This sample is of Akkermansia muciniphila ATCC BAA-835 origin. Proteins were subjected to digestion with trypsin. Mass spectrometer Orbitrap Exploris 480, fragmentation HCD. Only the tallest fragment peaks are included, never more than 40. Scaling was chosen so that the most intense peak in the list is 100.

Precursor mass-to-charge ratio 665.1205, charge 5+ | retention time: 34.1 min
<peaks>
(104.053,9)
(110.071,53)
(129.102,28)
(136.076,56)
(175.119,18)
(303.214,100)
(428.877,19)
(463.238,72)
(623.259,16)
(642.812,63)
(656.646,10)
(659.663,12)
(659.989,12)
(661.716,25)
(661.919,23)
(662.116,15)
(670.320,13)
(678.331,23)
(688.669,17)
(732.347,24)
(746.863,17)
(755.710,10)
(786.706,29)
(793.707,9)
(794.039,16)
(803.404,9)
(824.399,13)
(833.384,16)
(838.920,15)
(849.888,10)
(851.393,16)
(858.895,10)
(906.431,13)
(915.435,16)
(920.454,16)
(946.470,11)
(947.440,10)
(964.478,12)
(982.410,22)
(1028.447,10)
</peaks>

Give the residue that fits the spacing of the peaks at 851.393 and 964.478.
They sit 113.085 apart, and that matches leucine or isoleucine (L/I) (residue mass 113.084).

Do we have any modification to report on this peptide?
Negative.

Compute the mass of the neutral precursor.
3320.566 Da = 5 × (m/z − 1.00728).

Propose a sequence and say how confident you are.
EADKPFYLYMSHYAIHAPFDMRGYDKR, probability 99%

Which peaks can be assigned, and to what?
  175.119 y_1
  303.214 y_2
  463.238 y_7^2
  642.812 y_10^2
  428.877 y_10^3
  678.331 y_11^2
  746.863 y_12^2
  803.404 y_13^2
  838.920 y_14^2
  920.454 y_15^2
  659.663 y_16^3
  688.669 y_17^3
  732.347 y_18^3
  786.706 y_19^3
  824.399 y_20^3
  851.393 b_7
  964.478 b_8
  858.895 b_14^2
  915.435 b_15^2
  670.320 b_6-H2O
  833.384 b_7-H2O
  946.470 b_8-H2O
  849.888 b_14-H2O^2
  906.431 b_15-H2O^2
  661.716 p-NH3^5
  104.053 M immonium
  110.071 H immonium
  136.076 Y immonium
  661.919 p-NH3^5+i
  662.116 p-NH3^5+2i

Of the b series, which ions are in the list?
b7, b8, b14 and b15.

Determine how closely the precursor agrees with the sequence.
Theoretical m/z 665.1180; mass error +3.8 ppm.

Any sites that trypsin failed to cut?
Missed sites: 2, after R22 and K26.